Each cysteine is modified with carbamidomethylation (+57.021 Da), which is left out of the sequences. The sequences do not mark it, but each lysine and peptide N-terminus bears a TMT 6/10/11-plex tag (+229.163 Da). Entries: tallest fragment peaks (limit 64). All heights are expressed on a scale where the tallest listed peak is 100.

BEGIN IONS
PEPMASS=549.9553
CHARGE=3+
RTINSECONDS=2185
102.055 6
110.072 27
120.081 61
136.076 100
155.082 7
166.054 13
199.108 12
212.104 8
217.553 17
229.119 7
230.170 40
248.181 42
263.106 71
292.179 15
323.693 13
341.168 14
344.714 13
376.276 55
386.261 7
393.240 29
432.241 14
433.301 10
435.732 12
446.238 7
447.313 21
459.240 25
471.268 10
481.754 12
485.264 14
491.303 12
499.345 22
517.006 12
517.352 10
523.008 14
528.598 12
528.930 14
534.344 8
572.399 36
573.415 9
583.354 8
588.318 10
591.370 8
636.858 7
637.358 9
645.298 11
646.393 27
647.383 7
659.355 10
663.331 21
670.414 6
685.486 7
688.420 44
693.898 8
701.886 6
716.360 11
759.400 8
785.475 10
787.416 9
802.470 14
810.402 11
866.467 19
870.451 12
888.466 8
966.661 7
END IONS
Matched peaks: [(166.05, "y1 +M[Oxidation]"), (263.11, "y2 +P"), (588.32, "b4"), (659.36, "b5 +A"), (787.42, "b7 +GA"), (888.47, "b8 +T"), (199.11, "y2-CH4SO"), (870.45, "b8-H2O"), (102.06, "E immonium"), (230.17, "whole tag")]
Best match: GTEAAGATVVEAVPM[Oxidation]
Conf.: leaning
Measured neutral mass: 1646.844 Da

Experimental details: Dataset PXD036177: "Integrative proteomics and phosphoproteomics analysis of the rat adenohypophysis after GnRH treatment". This sample is of Rattus norvegicus origin. Experimental condition: material: adenohypophysis; multiplexed conditions: negative control and GnRH (gonadorelin) treated. The digestion used trypsin. Spectra were acquired by HCD fragmentation; the instrument was Q Exactive HF.